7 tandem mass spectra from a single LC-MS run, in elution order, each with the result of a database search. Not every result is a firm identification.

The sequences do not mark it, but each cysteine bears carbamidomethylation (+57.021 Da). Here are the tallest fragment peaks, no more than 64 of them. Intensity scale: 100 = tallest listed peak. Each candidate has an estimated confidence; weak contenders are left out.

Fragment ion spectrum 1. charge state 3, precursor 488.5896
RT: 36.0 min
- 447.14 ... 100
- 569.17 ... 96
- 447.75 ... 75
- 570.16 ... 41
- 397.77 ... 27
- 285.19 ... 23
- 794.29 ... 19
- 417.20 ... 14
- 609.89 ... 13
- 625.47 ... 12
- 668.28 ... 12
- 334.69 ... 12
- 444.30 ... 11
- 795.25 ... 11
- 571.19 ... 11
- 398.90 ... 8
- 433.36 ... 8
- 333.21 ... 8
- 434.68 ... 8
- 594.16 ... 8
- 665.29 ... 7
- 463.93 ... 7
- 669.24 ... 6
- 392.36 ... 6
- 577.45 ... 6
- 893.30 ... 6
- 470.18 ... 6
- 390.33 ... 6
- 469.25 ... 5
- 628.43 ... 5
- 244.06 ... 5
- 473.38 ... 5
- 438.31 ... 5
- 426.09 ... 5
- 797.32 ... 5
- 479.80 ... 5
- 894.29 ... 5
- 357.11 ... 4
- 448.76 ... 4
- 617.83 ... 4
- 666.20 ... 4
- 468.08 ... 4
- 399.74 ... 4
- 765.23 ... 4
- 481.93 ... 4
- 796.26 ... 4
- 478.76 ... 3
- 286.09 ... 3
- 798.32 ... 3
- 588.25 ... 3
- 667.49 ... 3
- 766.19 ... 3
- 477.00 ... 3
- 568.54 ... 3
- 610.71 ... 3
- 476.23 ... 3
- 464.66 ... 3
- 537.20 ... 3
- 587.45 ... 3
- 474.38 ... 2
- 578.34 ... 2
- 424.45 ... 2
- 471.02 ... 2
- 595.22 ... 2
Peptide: LR(+0.98)EHGAEVPTEPK, doubtful
Annotated peaks:
- 447.14 ... 100 b8++
- 569.17 ... 96 unassigned
- 447.75 ... 75 unassigned
- 570.16 ... 41 unassigned
- 397.77 ... 27 b7++
- 285.19 ... 23 unassigned
- 794.29 ... 19 b7+
- 417.20 ... 14 unassigned
- 609.89 ... 13 unassigned
- 625.47 ... 12 unassigned
- 668.28 ... 12 unassigned
- 334.69 ... 12 unassigned
- 444.30 ... 11 unassigned
- 795.25 ... 11 b7+ isotope
- 571.19 ... 11 unassigned
- 398.90 ... 8 unassigned
- 433.36 ... 8 unassigned
- 333.21 ... 8 b6++
- 434.68 ... 8 unassigned
- 594.16 ... 8 b5+
- 665.29 ... 7 b6+
- 463.93 ... 7 unassigned
- 669.24 ... 6 unassigned
- 392.36 ... 6 unassigned
- 577.45 ... 6 unassigned
- 893.30 ... 6 b8+
- 470.18 ... 6 unassigned
- 390.33 ... 6 unassigned
- 469.25 ... 5 unassigned
- 628.43 ... 5 unassigned
- 244.06 ... 5 y2+
- 473.38 ... 5 unassigned
- 438.31 ... 5 unassigned
- 426.09 ... 5 unassigned
- 797.32 ... 5 unassigned
- 479.80 ... 5 unassigned
- 894.29 ... 5 unassigned
- 357.11 ... 4 unassigned
- 448.76 ... 4 unassigned
- 617.83 ... 4 unassigned
- 666.20 ... 4 b6+ isotope
- 468.08 ... 4 unassigned
- 399.74 ... 4 unassigned
- 765.23 ... 4 unassigned
- 481.93 ... 4 unassigned
- 796.26 ... 4 unassigned
- 478.76 ... 3 unassigned
- 286.09 ... 3 unassigned
- 798.32 ... 3 unassigned
- 588.25 ... 3 unassigned
- 667.49 ... 3 unassigned
- 766.19 ... 3 unassigned
- 477.00 ... 3 unassigned
- 568.54 ... 3 unassigned
- 610.71 ... 3 unassigned
- 476.23 ... 3 unassigned
- 464.66 ... 3 unassigned
- 537.20 ... 3 b4+
- 587.45 ... 3 unassigned
- 474.38 ... 2 unassigned
- 578.34 ... 2 unassigned
- 424.45 ... 2 unassigned
- 471.02 ... 2 unassigned
- 595.22 ... 2 b5+ isotope

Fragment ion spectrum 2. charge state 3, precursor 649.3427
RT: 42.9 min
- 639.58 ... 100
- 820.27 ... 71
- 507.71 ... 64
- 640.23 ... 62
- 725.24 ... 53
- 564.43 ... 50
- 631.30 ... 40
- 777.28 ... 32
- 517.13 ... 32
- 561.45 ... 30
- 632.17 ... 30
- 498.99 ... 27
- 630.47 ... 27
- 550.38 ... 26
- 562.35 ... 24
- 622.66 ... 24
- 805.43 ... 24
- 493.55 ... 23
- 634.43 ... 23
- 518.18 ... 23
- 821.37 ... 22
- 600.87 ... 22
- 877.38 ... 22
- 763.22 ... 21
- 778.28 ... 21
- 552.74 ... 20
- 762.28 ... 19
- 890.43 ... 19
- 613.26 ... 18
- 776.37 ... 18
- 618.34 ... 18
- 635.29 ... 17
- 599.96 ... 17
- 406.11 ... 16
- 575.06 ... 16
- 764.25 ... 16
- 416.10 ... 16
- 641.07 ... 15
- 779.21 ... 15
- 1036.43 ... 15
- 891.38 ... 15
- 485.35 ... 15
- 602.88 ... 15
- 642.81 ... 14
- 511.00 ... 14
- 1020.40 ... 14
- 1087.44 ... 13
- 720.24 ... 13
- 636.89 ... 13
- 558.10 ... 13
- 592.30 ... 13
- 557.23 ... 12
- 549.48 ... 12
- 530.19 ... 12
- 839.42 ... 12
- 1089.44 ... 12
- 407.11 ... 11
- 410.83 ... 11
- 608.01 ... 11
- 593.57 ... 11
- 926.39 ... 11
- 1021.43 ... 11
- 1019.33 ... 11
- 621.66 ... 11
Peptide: ITAAQHSVTGSAVSKTVCK selected as M+1, tentative
Annotated peaks:
- 639.58 ... 100 unassigned
- 820.27 ... 71 b17++
- 507.71 ... 64 y4+
- 640.23 ... 62 unassigned
- 725.24 ... 53 unassigned
- 564.43 ... 50 unassigned
- 631.30 ... 40 unassigned
- 777.28 ... 32 unassigned
- 517.13 ... 32 unassigned
- 561.45 ... 30 unassigned
- 632.17 ... 30 unassigned
- 498.99 ... 27 unassigned
- 630.47 ... 27 unassigned
- 550.38 ... 26 unassigned
- 562.35 ... 24 unassigned
- 622.66 ... 24 b6+
- 805.43 ... 24 unassigned
- 493.55 ... 23 unassigned
- 634.43 ... 23 unassigned
- 518.18 ... 23 unassigned
- 821.37 ... 22 unassigned
- 600.87 ... 22 unassigned
- 877.38 ... 22 unassigned
- 763.22 ... 21 unassigned
- 778.28 ... 21 unassigned
- 552.74 ... 20 unassigned
- 762.28 ... 19 unassigned
- 890.43 ... 19 unassigned
- 613.26 ... 18 unassigned
- 776.37 ... 18 unassigned
- 618.34 ... 18 unassigned
- 635.29 ... 17 unassigned
- 599.96 ... 17 unassigned
- 406.11 ... 16 unassigned
- 575.06 ... 16 unassigned
- 764.25 ... 16 unassigned
- 416.10 ... 16 unassigned
- 641.07 ... 15 unassigned
- 779.21 ... 15 unassigned
- 1036.43 ... 15 unassigned
- 891.38 ... 15 unassigned
- 485.35 ... 15 unassigned
- 602.88 ... 15 unassigned
- 642.81 ... 14 unassigned
- 511.00 ... 14 unassigned
- 1020.40 ... 14 unassigned
- 1087.44 ... 13 unassigned
- 720.24 ... 13 b15++
- 636.89 ... 13 unassigned
- 558.10 ... 13 unassigned
- 592.30 ... 13 unassigned
- 557.23 ... 12 unassigned
- 549.48 ... 12 unassigned
- 530.19 ... 12 unassigned
- 839.42 ... 12 unassigned
- 1089.44 ... 12 unassigned
- 407.11 ... 11 unassigned
- 410.83 ... 11 unassigned
- 608.01 ... 11 unassigned
- 593.57 ... 11 unassigned
- 926.39 ... 11 unassigned
- 1021.43 ... 11 unassigned
- 1019.33 ... 11 unassigned
- 621.66 ... 11 unassigned

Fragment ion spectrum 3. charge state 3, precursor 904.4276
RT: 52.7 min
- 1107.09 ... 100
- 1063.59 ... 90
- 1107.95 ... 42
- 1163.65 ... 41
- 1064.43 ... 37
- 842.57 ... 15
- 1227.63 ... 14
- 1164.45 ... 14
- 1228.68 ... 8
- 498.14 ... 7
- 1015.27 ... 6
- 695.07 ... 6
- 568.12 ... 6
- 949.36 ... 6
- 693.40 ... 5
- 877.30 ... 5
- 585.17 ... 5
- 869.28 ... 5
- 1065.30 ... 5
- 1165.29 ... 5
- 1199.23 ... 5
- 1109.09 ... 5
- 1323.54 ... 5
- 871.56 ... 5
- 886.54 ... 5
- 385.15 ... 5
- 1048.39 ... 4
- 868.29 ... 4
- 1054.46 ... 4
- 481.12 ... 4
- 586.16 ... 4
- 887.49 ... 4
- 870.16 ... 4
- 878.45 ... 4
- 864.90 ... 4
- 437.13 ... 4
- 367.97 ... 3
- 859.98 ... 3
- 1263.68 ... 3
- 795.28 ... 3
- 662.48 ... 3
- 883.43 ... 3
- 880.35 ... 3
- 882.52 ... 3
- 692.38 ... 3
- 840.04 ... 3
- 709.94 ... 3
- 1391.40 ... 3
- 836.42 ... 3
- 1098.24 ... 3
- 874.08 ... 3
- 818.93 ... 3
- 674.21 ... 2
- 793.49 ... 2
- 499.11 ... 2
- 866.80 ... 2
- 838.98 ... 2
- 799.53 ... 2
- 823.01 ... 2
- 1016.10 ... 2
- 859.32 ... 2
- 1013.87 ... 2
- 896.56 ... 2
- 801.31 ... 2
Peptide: NAAGAISPPSEPSDAITCRDDLEAPR selected as M+1, doubtful / N(+0.98)AAGAISPPSEPSDAITCRDDLEAPR, doubtful
Annotated peaks, assuming the first:
- 1107.09 ... 100 y20++
- 1063.59 ... 90 y19++ or b21++
- 1107.95 ... 42 unassigned
- 1163.65 ... 41 y21++
- 1064.43 ... 37 unassigned
- 842.57 ... 15 y24+++
- 1227.63 ... 14 y23++
- 1164.45 ... 14 unassigned
- 1228.68 ... 8 unassigned
- 498.14 ... 7 b6+
- 1015.27 ... 6 unassigned
- 695.07 ... 6 unassigned
- 568.12 ... 6 unassigned
- 949.36 ... 6 unassigned
- 693.40 ... 5 unassigned
- 877.30 ... 5 unassigned
- 585.17 ... 5 unassigned
- 869.28 ... 5 unassigned
- 1065.30 ... 5 unassigned
- 1165.29 ... 5 unassigned
- 1199.23 ... 5 unassigned
- 1109.09 ... 5 unassigned
- 1323.54 ... 5 unassigned
- 871.56 ... 5 unassigned
- 886.54 ... 5 unassigned
- 385.15 ... 5 b5+
- 1048.39 ... 4 unassigned
- 868.29 ... 4 unassigned
- 1054.46 ... 4 unassigned
- 481.12 ... 4 b6-NH3+
- 586.16 ... 4 unassigned
- 887.49 ... 4 unassigned
- 870.16 ... 4 unassigned
- 878.45 ... 4 unassigned
- 864.90 ... 4 unassigned
- 437.13 ... 4 unassigned
- 367.97 ... 3 unassigned
- 859.98 ... 3 unassigned
- 1263.68 ... 3 unassigned
- 795.28 ... 3 unassigned
- 662.48 ... 3 unassigned
- 883.43 ... 3 unassigned
- 880.35 ... 3 unassigned
- 882.52 ... 3 unassigned
- 692.38 ... 3 unassigned
- 840.04 ... 3 unassigned
- 709.94 ... 3 unassigned
- 1391.40 ... 3 unassigned
- 836.42 ... 3 unassigned
- 1098.24 ... 3 unassigned
- 874.08 ... 3 unassigned
- 818.93 ... 3 unassigned
- 674.21 ... 2 unassigned
- 793.49 ... 2 unassigned
- 499.11 ... 2 b6+ isotope
- 866.80 ... 2 unassigned
- 838.98 ... 2 unassigned
- 799.53 ... 2 unassigned
- 823.01 ... 2 unassigned
- 1016.10 ... 2 unassigned
- 859.32 ... 2 unassigned
- 1013.87 ... 2 unassigned
- 896.56 ... 2 unassigned
- 801.31 ... 2 unassigned

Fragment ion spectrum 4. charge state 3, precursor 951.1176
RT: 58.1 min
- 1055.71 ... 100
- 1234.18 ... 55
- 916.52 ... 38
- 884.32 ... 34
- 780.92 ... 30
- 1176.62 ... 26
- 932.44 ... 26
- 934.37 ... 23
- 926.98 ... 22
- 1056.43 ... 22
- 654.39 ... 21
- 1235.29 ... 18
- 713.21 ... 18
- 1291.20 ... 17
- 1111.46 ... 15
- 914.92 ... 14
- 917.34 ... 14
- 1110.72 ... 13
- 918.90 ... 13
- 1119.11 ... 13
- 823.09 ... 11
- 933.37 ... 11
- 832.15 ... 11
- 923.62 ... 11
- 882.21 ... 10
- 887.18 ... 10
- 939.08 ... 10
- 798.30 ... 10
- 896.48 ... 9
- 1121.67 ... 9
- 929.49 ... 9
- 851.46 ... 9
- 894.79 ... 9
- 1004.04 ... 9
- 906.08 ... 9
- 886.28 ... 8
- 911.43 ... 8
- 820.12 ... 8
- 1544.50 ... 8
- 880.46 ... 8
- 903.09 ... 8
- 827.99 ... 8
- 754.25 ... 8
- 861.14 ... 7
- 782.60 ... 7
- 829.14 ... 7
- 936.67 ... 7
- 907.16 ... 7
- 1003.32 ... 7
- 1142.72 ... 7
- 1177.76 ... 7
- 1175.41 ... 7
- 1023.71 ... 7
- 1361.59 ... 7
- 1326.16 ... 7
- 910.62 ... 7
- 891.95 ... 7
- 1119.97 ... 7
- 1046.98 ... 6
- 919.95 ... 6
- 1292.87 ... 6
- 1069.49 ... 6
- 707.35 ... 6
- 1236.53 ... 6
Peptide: EAALN(+0.98)NQPM(+15.99)QVMAEPSNEPAPALFHK, doubtful / EAALNNQ(+0.98)PM(+15.99)QVMAEPSNEPAPALFHK, doubtful / EAALNN(+0.98)QPM(+15.99)QVMAEPSNEPAPALFHK, doubtful / EAALNNQPMQ(+0.98)VM(+15.99)AEPSNEPAPALFHK, doubtful
The peaks do not settle the modification site.
Annotated peaks, assuming the first:
- 1055.71 ... 100 y19++
- 1234.18 ... 55 y22++
- 916.52 ... 38 unassigned
- 884.32 ... 34 y24+++
- 780.92 ... 30 unassigned
- 1176.62 ... 26 y21++
- 932.44 ... 26 unassigned
- 934.37 ... 23 unassigned
- 926.98 ... 22 unassigned
- 1056.43 ... 22 unassigned
- 654.39 ... 21 y12++
- 1235.29 ... 18 unassigned
- 713.21 ... 18 unassigned
- 1291.20 ... 17 unassigned
- 1111.46 ... 15 unassigned
- 914.92 ... 14 unassigned
- 917.34 ... 14 unassigned
- 1110.72 ... 13 unassigned
- 918.90 ... 13 unassigned
- 1119.11 ... 13 b21++
- 823.09 ... 11 unassigned
- 933.37 ... 11 unassigned
- 832.15 ... 11 unassigned
- 923.62 ... 11 unassigned
- 882.21 ... 10 unassigned
- 887.18 ... 10 unassigned
- 939.08 ... 10 unassigned
- 798.30 ... 10 unassigned
- 896.48 ... 9 unassigned
- 1121.67 ... 9 unassigned
- 929.49 ... 9 unassigned
- 851.46 ... 9 unassigned
- 894.79 ... 9 unassigned
- 1004.04 ... 9 unassigned
- 906.08 ... 9 unassigned
- 886.28 ... 8 unassigned
- 911.43 ... 8 unassigned
- 820.12 ... 8 y15++
- 1544.50 ... 8 b14+
- 880.46 ... 8 y8+
- 903.09 ... 8 unassigned
- 827.99 ... 8 unassigned
- 754.25 ... 8 y14++
- 861.14 ... 7 unassigned
- 782.60 ... 7 unassigned
- 829.14 ... 7 unassigned
- 936.67 ... 7 unassigned
- 907.16 ... 7 unassigned
- 1003.32 ... 7 unassigned
- 1142.72 ... 7 unassigned
- 1177.76 ... 7 unassigned
- 1175.41 ... 7 unassigned
- 1023.71 ... 7 unassigned
- 1361.59 ... 7 y25++
- 1326.16 ... 7 y24++
- 910.62 ... 7 unassigned
- 891.95 ... 7 unassigned
- 1119.97 ... 7 unassigned
- 1046.98 ... 6 unassigned
- 919.95 ... 6 unassigned
- 1292.87 ... 6 unassigned
- 1069.49 ... 6 unassigned
- 707.35 ... 6 unassigned
- 1236.53 ... 6 unassigned

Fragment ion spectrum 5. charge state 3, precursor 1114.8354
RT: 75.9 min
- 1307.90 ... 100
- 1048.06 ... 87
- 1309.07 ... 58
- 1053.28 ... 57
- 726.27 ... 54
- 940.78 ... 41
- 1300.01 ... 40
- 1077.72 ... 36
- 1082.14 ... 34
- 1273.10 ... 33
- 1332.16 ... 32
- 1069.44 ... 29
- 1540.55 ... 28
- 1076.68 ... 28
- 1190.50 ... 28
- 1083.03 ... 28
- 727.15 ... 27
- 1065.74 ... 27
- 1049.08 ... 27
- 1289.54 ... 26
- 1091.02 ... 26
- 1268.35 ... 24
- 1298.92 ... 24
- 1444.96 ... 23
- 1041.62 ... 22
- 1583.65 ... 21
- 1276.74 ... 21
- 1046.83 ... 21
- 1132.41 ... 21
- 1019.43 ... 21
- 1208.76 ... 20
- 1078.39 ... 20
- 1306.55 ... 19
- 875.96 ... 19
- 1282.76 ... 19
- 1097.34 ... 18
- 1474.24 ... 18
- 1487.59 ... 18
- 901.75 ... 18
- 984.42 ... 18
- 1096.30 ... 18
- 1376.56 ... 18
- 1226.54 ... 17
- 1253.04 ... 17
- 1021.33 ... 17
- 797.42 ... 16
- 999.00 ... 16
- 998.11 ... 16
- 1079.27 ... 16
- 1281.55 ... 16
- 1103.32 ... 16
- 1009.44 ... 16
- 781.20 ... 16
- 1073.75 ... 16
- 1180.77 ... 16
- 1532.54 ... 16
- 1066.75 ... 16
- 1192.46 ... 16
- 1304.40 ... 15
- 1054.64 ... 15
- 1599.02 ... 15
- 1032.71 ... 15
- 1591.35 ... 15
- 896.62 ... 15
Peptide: unknown

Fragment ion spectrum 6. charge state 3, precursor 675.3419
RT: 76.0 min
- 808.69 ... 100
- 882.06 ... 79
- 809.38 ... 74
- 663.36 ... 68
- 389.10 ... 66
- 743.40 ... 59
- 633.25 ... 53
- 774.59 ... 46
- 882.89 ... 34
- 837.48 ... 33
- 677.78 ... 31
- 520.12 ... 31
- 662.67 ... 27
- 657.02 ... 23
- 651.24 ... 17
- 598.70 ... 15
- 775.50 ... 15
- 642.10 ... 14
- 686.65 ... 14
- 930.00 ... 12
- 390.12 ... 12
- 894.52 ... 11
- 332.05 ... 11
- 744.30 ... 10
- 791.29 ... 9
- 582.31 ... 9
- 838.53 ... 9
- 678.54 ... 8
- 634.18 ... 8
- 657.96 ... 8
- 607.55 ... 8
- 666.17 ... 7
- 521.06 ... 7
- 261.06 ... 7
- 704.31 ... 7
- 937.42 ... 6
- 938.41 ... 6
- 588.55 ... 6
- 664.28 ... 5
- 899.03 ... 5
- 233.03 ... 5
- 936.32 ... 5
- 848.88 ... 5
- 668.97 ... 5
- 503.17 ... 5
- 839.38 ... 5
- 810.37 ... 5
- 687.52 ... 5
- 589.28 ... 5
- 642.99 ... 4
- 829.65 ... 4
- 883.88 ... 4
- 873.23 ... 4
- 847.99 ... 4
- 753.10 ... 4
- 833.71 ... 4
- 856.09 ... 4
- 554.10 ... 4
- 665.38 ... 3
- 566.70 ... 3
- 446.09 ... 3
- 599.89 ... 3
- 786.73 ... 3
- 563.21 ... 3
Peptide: unknown

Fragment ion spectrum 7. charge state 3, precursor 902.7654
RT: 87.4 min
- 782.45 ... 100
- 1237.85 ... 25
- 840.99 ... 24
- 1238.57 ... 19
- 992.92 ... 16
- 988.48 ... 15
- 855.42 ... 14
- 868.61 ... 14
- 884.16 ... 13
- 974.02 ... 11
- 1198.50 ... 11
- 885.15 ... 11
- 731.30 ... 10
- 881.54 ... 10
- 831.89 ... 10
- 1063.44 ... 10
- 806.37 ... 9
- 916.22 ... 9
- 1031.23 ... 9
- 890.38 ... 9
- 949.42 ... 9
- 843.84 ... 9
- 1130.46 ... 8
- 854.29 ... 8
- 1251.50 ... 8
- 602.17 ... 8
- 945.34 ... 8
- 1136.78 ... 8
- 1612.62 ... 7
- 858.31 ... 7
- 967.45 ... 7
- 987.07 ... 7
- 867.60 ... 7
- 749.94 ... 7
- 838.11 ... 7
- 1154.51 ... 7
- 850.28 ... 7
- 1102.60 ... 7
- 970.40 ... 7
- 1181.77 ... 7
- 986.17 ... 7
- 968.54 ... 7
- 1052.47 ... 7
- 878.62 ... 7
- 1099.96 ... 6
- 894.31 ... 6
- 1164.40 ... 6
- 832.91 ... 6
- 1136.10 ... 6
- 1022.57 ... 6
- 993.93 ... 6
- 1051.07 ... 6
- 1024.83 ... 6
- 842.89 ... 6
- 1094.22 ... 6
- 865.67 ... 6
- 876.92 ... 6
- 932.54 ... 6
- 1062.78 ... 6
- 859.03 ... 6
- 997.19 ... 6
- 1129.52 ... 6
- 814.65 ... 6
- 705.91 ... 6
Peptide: YFTQGNCVN(+0.98)LTEALSLYEEQLGR, doubtful / YFTQGNCVNLTEALSLYEEQLGR selected as M+1, doubtful / YFTQGN(+0.98)CVNLTEALSLYEEQLGR, doubtful / YFTQ(+0.98)GNCVNLTEALSLYEEQLGR, doubtful
Annotated peaks, assuming the first:
- 782.45 ... 100 unassigned
- 1237.85 ... 25 unassigned
- 840.99 ... 24 unassigned
- 1238.57 ... 19 b21++
- 992.92 ... 16 unassigned
- 988.48 ... 15 b17++
- 855.42 ... 14 unassigned
- 868.61 ... 14 unassigned
- 884.16 ... 13 unassigned
- 974.02 ... 11 unassigned
- 1198.50 ... 11 b10+ or y21++
- 885.15 ... 11 unassigned
- 731.30 ... 10 y6+
- 881.54 ... 10 unassigned
- 831.89 ... 10 unassigned
- 1063.44 ... 10 unassigned
- 806.37 ... 9 unassigned
- 916.22 ... 9 unassigned
- 1031.23 ... 9 unassigned
- 890.38 ... 9 unassigned
- 949.42 ... 9 unassigned
- 843.84 ... 9 unassigned
- 1130.46 ... 8 unassigned
- 854.29 ... 8 b7-NH3+
- 1251.50 ... 8 unassigned
- 602.17 ... 8 unassigned
- 945.34 ... 8 unassigned
- 1136.78 ... 8 unassigned
- 1612.62 ... 7 b14+
- 858.31 ... 7 unassigned
- 967.45 ... 7 unassigned
- 987.07 ... 7 unassigned
- 867.60 ... 7 unassigned
- 749.94 ... 7 unassigned
- 838.11 ... 7 unassigned
- 1154.51 ... 7 unassigned
- 850.28 ... 7 unassigned
- 1102.60 ... 7 unassigned
- 970.40 ... 7 b8+
- 1181.77 ... 7 unassigned
- 986.17 ... 7 unassigned
- 968.54 ... 7 unassigned
- 1052.47 ... 7 unassigned
- 878.62 ... 7 unassigned
- 1099.96 ... 6 unassigned
- 894.31 ... 6 y7+
- 1164.40 ... 6 unassigned
- 832.91 ... 6 unassigned
- 1136.10 ... 6 unassigned
- 1022.57 ... 6 unassigned
- 993.93 ... 6 unassigned
- 1051.07 ... 6 unassigned
- 1024.83 ... 6 unassigned
- 842.89 ... 6 unassigned
- 1094.22 ... 6 unassigned
- 865.67 ... 6 unassigned
- 876.92 ... 6 unassigned
- 932.54 ... 6 unassigned
- 1062.78 ... 6 unassigned
- 859.03 ... 6 unassigned
- 997.19 ... 6 unassigned
- 1129.52 ... 6 unassigned
- 814.65 ... 6 unassigned
- 705.91 ... 6 unassigned

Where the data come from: The protease here was trypsin. Fragmentation mode: CID. The fragment scans are low resolution (about ±0.5 m/z).